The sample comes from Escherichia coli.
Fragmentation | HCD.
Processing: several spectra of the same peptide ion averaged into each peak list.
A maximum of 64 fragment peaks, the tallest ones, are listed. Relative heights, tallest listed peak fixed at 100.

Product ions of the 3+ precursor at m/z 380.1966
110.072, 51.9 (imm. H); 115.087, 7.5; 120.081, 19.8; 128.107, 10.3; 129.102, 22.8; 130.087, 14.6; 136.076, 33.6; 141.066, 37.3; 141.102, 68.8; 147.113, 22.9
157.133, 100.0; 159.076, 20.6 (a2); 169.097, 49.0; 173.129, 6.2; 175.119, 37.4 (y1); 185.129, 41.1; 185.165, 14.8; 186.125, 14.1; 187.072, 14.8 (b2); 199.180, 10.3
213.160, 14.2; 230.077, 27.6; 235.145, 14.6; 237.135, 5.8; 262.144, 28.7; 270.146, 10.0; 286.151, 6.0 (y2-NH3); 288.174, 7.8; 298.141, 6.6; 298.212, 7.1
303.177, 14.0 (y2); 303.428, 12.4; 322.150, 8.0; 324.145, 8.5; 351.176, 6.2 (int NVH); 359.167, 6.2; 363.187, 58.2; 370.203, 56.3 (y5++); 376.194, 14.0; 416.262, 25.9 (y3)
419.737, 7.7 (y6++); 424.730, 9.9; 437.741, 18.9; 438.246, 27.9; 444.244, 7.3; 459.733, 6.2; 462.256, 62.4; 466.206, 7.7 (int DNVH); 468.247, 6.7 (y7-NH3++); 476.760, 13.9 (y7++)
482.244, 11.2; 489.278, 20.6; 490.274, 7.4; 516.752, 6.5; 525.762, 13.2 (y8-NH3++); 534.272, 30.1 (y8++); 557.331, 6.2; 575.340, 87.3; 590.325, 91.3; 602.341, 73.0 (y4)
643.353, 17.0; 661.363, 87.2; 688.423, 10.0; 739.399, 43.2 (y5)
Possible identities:
1. ADNVHWIQR: 0.99
Elemental formula: C50H75N17O14
Explained intensity: 27%
Order taken from the database: none